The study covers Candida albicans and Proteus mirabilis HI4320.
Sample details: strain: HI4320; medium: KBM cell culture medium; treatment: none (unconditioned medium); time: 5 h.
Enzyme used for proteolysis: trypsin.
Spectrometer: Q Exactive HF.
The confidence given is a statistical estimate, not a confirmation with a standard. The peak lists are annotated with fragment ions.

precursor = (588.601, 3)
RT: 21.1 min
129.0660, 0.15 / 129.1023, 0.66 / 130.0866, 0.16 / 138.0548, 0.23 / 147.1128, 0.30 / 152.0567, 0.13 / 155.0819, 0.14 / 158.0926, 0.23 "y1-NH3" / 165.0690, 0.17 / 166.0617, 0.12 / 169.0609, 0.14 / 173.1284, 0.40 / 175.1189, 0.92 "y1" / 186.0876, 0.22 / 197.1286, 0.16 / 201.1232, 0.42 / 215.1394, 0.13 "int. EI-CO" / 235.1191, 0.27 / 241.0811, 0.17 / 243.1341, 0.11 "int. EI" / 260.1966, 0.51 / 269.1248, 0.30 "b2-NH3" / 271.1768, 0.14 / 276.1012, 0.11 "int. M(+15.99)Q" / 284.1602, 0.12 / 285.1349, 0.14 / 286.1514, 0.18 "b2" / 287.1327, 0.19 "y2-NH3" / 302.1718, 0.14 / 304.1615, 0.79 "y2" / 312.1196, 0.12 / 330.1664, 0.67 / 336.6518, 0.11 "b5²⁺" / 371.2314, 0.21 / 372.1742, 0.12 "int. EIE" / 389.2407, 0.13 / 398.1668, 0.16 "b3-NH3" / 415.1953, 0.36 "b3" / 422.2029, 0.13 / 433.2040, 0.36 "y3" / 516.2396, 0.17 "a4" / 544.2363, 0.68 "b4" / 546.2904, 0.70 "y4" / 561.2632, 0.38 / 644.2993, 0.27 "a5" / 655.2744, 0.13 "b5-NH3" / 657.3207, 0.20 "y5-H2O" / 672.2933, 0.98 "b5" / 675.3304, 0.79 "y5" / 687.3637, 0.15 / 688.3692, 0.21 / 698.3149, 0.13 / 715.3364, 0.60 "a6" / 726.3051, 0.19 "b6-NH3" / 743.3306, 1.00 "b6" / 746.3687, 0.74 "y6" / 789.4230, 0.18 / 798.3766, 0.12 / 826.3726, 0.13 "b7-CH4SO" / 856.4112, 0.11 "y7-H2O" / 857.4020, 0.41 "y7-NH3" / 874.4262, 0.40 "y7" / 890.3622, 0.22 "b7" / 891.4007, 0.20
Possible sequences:
* REEEQAM(+15.99)QAEIEER (prob. 0.99)
PTMs: oxidation on M7; Formula: C69H114N22O30S; Theoretical neutral mass: 1762.7792 Da; Matched intensity: 61%; Bond coverage: 12 of 13; Protein match: DNA-binding protein (hns, B4EXS1); Position in protein: 41-54; Taxon: Proteus mirabilis; Measured neutral mass: 1762.781 Da